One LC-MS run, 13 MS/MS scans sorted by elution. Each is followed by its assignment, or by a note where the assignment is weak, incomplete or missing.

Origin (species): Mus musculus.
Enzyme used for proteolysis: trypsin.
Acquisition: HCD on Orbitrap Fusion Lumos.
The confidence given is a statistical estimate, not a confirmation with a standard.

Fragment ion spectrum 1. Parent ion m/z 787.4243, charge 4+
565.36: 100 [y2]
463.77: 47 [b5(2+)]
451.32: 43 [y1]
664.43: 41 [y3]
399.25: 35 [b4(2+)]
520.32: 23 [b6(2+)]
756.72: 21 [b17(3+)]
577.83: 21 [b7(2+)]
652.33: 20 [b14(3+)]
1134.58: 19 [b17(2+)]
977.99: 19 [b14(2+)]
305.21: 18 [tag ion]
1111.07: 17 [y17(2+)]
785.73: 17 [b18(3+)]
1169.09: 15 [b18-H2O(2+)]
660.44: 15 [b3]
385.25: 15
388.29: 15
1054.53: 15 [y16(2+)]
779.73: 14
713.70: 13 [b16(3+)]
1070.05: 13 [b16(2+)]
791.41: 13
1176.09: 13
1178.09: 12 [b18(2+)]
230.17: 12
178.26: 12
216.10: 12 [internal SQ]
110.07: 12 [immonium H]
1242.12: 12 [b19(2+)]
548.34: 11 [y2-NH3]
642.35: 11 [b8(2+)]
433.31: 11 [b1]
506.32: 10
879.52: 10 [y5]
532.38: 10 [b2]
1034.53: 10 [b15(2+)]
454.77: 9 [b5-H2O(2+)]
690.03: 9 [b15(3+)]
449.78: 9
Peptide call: [TMTpro]-KVQHELDEAEERADIAESQVNK[TMTpro]
Confidence: 80%
Also possible: K[TMTpro]VQHELDEAEERADIAESQVNK[TMTpro] - 20%
The doubt is over which residue is modified.
Measured neutral mass: 3145.668 Da

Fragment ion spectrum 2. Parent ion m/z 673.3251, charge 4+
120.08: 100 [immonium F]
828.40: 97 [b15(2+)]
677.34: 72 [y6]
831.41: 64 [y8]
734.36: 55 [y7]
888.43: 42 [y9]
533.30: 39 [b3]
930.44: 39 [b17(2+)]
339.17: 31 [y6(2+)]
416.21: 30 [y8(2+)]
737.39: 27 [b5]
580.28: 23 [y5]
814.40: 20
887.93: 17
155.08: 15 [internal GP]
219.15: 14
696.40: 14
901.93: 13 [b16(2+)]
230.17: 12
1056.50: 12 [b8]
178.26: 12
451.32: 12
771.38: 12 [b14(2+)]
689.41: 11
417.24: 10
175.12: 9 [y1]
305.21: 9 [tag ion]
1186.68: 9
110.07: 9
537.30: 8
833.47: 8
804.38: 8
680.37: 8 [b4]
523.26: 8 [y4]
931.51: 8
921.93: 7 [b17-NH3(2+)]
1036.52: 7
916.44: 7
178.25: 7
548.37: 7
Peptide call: [TMTpro]-GGNFGFGDSR[Methyl]GGGGNFGPGPGSNFR
Confidence: 75%
Also possible: [TMTpro]-GGNFGFGD[Methyl]SRGGGGNFGPGPGSNFR - 5%
The doubt is over which residue is modified.
Measured neutral mass: 2689.271 Da

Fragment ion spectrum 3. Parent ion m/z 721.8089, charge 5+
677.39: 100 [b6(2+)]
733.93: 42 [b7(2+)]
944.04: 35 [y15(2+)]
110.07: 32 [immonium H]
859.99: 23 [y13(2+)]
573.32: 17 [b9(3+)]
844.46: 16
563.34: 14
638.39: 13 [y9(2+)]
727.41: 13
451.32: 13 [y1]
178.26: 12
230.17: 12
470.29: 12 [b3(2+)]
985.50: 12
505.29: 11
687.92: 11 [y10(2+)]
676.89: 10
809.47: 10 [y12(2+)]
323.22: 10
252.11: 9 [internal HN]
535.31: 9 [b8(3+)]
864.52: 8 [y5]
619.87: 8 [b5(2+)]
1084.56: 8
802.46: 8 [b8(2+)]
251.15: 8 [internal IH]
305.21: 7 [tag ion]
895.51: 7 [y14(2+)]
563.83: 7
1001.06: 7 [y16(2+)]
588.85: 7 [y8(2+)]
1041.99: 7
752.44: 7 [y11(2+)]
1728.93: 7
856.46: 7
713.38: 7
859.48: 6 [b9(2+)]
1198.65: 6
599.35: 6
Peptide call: [TMTpro]-SDK[TMTpro]WIDIHNPATNEVVGRVPQSTK[TMTpro] selected as M+1
Confidence: 99%
Molecular formula: C141[13C]21H262N38[15N]6O47
Share of listed intensity explained: 71%
Species: Mus musculus
Measured neutral mass: 3604.008 Da (M+1 peak)

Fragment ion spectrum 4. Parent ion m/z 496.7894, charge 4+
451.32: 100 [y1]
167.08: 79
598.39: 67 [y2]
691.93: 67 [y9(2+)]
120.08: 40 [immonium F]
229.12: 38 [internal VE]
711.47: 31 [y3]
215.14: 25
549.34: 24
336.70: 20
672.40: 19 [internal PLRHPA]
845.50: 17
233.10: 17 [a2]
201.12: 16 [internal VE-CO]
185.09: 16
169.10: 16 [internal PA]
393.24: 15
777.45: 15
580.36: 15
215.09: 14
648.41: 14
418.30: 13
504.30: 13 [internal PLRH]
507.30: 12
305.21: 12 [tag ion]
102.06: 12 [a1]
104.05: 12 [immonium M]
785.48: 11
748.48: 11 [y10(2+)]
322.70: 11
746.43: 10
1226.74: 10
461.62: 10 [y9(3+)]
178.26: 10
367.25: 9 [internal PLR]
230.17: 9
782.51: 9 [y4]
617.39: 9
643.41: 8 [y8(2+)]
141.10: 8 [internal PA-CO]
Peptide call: EMVELPLRHPALFK[TMTpro]
Confidence: 99%
Molecular formula: C86[13C]7H151N21[15N]2O22S
Mass error: -0.8 ppm
Share of listed intensity explained: 60%
Species: Mus musculus
Measured neutral mass: 1983.128 Da

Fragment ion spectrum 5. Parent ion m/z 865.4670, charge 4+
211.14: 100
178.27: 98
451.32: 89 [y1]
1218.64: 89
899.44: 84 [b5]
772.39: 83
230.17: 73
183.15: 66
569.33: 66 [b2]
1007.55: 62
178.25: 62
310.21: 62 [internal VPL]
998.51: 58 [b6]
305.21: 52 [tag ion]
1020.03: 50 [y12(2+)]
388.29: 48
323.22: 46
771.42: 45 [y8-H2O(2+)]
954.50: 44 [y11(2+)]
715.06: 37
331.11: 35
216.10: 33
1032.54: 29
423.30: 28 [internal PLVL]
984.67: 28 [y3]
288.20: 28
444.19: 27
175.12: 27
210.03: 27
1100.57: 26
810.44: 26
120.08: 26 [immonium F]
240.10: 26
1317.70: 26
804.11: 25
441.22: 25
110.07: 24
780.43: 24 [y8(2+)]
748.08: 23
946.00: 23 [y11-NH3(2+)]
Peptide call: [TMTpro]-TYNTDVPLVLMNSFN[Deamidated]TDEDTK[TMTpro]K[TMTpro]
Confidence: 35%
Also possible: [TMTpro]-TYNTDVPLVLMNSFNTDEDTK[TMTpro]K[TMTpro] selected as M+1 - 30%; [TMTpro]-TYNTDVPLVLMN[Deamidated]SFNTDEDTK[TMTpro]K[TMTpro] - 15%
Measured neutral mass: 3457.839 Da

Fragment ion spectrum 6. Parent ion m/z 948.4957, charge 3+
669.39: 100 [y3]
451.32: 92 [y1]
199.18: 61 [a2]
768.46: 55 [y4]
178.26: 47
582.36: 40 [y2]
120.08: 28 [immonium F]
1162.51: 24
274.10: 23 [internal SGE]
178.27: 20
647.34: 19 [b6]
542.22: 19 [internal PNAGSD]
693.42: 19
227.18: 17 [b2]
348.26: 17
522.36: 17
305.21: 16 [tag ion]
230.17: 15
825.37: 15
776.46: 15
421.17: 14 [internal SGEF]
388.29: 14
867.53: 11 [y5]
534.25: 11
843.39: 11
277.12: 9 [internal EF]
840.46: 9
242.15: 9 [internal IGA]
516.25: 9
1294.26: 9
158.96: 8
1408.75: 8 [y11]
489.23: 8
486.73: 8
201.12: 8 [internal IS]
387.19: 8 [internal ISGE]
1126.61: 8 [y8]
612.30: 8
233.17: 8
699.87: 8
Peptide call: LISGEFIGALAM[Oxidation]SEPNAGSDVVSMK[TMTpro]
Confidence: 90%
Molecular formula: C117[13C]7H204N28[15N]2O41S2
Mass error: +8.3 ppm
Share of listed intensity explained: 65%
Species: Mus musculus
Measured neutral mass: 2842.465 Da

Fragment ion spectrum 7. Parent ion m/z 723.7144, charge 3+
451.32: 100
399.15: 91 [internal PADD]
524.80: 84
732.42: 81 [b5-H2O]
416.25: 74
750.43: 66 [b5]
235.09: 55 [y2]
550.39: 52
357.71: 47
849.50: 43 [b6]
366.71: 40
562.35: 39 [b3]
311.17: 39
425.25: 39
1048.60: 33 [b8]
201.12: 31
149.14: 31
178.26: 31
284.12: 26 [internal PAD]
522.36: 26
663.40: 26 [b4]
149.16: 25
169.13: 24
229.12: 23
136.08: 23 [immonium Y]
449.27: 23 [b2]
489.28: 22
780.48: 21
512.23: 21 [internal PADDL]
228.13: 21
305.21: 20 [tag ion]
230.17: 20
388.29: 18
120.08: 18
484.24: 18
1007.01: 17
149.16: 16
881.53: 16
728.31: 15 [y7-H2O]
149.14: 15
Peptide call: [TMTpro]-GSITSVQAIYVPADDLTD
Confidence: 90%
Molecular formula: C89[13C]7H154N20[15N]2O34
Mass error: +1.9 ppm
Share of listed intensity explained: 39%
Species: Mus musculus
Measured neutral mass: 2168.121 Da
Termini: one end was not made by the enzyme

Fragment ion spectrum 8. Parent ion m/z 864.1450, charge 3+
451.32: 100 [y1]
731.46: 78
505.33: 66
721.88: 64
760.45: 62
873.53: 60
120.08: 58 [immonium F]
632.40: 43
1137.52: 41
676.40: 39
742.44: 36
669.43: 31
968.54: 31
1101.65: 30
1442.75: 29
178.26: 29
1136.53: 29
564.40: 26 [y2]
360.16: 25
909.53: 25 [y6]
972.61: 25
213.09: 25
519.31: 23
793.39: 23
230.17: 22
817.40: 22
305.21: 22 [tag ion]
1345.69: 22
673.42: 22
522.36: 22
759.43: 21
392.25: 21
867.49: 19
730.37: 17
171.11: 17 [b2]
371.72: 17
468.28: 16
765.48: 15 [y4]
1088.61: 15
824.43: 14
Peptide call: VAFTGSTEVGHLIQVAAGSSNLK[TMTpro]
Confidence: 60%
Measured neutral mass: 2589.413 Da

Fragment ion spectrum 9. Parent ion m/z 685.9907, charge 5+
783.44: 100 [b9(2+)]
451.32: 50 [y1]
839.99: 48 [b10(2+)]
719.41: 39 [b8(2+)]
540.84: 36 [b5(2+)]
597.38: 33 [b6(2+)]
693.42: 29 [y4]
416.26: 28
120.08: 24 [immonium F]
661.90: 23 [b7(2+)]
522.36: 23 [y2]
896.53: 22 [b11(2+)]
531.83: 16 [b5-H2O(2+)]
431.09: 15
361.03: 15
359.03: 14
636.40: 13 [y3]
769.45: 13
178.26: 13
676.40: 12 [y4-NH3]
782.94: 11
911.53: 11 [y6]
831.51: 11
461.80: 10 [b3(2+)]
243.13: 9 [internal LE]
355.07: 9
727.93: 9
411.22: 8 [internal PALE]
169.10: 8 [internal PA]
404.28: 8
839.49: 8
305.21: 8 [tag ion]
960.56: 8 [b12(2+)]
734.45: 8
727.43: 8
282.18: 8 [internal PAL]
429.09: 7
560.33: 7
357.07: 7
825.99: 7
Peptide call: [TMTpro]-ANK[TMTpro]GTLEDQIIQANPALEAFGNAK[TMTpro]
Confidence: 99%
Molecular formula: C133[13C]21H252N34[15N]6O46
Mass error: +1.0 ppm
Share of listed intensity explained: 73%
Species: Mus musculus
Measured neutral mass: 3424.917 Da
Termini: one end was not made by the enzyme

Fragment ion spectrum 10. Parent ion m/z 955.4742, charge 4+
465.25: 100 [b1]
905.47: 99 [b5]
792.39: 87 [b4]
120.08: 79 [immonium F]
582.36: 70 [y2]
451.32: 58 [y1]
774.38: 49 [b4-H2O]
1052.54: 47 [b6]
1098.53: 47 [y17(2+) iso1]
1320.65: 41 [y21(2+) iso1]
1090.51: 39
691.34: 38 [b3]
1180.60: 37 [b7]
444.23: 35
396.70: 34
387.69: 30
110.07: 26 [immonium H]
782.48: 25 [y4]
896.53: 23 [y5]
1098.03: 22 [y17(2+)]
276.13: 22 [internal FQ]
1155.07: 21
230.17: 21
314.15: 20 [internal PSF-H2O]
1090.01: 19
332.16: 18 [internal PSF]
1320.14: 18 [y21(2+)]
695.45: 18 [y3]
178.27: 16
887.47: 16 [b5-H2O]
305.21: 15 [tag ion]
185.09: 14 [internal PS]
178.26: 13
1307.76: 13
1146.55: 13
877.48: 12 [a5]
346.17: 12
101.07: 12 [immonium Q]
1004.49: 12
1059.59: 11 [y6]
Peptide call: [TMTpro]-C[Carbamidomethyl]PETLFQPSFIGMESAGIHETTYNSIMK[TMTpro] and a sodium ion in place of a proton (+21.982 Da), position not fixed by the fragments
Confidence: 40%
Measured neutral mass: 3817.868 Da

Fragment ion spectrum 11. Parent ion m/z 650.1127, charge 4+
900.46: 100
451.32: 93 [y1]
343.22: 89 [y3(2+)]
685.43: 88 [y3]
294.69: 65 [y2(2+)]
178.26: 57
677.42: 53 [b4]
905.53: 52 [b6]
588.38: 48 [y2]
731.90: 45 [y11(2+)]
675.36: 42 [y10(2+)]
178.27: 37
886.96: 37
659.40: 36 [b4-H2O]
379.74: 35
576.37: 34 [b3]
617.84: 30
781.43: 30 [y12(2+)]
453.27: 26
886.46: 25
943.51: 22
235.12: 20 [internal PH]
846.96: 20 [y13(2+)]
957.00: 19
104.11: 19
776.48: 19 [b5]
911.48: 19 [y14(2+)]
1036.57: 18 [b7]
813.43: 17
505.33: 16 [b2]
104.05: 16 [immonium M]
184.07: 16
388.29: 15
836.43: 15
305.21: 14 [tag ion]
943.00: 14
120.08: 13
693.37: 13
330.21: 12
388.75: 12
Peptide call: [TMTpro]-SIATVEMVIDGATGQLPHK[TMTpro] + a sodium ion in place of a proton (+21.982 Da) (site open)
Confidence: 90%
Species: Mus musculus
Measured neutral mass: 2596.422 Da

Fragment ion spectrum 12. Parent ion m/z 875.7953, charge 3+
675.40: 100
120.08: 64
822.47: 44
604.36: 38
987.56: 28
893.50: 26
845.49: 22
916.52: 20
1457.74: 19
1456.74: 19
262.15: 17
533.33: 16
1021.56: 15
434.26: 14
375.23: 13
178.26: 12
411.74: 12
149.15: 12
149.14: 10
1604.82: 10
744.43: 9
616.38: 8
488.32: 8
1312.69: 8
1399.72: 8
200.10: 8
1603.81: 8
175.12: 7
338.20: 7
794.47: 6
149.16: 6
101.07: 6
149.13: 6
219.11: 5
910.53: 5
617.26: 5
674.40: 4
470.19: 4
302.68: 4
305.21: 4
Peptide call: no reliable match
Measured neutral mass: 2624.364 Da

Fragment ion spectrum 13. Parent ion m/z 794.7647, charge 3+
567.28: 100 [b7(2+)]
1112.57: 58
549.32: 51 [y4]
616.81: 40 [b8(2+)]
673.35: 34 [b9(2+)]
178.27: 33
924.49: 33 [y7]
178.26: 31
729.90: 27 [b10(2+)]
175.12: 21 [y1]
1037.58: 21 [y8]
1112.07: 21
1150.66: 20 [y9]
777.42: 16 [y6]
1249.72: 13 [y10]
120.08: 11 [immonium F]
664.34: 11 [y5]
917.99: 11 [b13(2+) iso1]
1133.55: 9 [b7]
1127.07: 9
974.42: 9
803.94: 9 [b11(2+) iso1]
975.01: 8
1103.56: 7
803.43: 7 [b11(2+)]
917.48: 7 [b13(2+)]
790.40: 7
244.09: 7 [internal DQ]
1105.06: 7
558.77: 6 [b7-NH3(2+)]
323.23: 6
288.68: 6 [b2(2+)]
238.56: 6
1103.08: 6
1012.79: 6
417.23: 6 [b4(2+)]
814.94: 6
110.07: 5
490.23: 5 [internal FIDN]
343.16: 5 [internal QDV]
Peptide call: [TMTpro]-RDQEGQDVLLFIDNIFR
Confidence: 99%
Molecular formula: C100[13C]7H169N27[15N]2O32
Mass error: +2.5 ppm
Share of listed intensity explained: 68%
Species: Mus musculus
Measured neutral mass: 2381.272 Da
Termini: one end was not made by the enzyme